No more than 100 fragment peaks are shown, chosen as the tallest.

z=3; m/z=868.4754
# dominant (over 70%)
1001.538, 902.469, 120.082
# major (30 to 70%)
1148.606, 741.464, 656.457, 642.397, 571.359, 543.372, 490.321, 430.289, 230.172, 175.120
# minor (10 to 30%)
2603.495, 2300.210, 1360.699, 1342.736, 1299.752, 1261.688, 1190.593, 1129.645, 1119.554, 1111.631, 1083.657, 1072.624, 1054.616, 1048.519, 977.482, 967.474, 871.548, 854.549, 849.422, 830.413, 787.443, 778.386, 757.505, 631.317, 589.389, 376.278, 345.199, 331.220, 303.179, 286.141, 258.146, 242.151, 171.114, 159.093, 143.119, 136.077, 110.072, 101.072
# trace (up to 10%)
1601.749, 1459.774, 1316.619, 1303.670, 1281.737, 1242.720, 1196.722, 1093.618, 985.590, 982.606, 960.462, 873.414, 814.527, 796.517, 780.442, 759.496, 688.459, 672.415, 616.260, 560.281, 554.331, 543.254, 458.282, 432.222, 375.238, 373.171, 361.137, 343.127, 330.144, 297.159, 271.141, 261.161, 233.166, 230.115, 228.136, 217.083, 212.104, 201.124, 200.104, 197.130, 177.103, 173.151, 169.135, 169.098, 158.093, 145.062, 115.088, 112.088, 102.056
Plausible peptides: {"[+229.1629]-TVIEDDVFIGSDTQLVAPVTVR": "99%"}
Modifications: a TMT 6/10/11-plex tag on the N-terminus; Share of listed intensity explained: 54%; Cleavages seen: 17 of 21; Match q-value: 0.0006; Protein: Bifunctional protein GlmU (glmU, Q0KF07); Residues: 391-412; Species: Cupriavidus necator; Order taken from the database: G10-D12, P18-V19, T20-V21
Assignments: 101.07 -> immonium Q; 102.06 -> immonium E; 112.09 -> immonium R-NH3; 120.08 -> immonium F; 143.12 -> internal IG-CO; 145.06 -> internal GS; 158.09 -> y1-NH3; 169.10 -> internal AP; 169.14 -> internal PV-CO; 171.11 -> internal IG; 175.12 -> y1; 197.13 -> internal PV; 201.12 -> internal VT; 212.10 -> internal TQ-H2O; 217.08 -> internal DT; 230.12 -> internal TQ; 230.17 -> intact tag; 233.17 -> internal FI-CO; 242.15 -> internal QL; 258.15 -> internal IGS; 261.16 -> internal FI; 331.22 -> b1; 361.14 -> internal GSDT; 373.17 -> internal IGSD; 375.24 -> y3; 430.29 -> b2; 543.37 -> b3; 554.33 -> y5-NH3; 571.36 -> y5; 642.40 -> y6; 672.42 -> b4; 741.46 -> y7; 787.44 -> b5; 854.55 -> y8; 902.47 -> b6; 982.61 -> y9; 1001.54 -> b7; 1083.66 -> y10; 1148.61 -> b8; 1261.69 -> b9; 1342.74 -> y13
Looks chimeric with: [+229.1629]-TVLITGGNSGIGLAAAQAFAQEGAR [z=3] - 303.18 -> y3; 432.22 -> y4; 560.28 -> y5; 631.32 -> y6; 656.46 -> b4; 757.51 -> b5; 778.39 -> y7; 814.53 -> b6; 849.42 -> y8; 871.55 -> b7; 977.48 -> y9; 985.59 -> b8; 1048.52 -> y10; 1072.62 -> b9; 1119.55 -> y11; 1129.65 -> b10; 1190.59 -> y12; 1299.75 -> b12; 1360.70 -> y14

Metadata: The sample was taken from Cupriavidus necator H16. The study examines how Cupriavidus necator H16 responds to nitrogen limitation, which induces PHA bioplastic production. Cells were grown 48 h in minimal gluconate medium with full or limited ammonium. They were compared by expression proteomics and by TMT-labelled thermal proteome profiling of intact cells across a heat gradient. Proteolysis: trypsin. Note that the instrument was Q Exactive. The peak lists were processed by MaxQuant, which moves fragments of known charge to their 1+ m/z.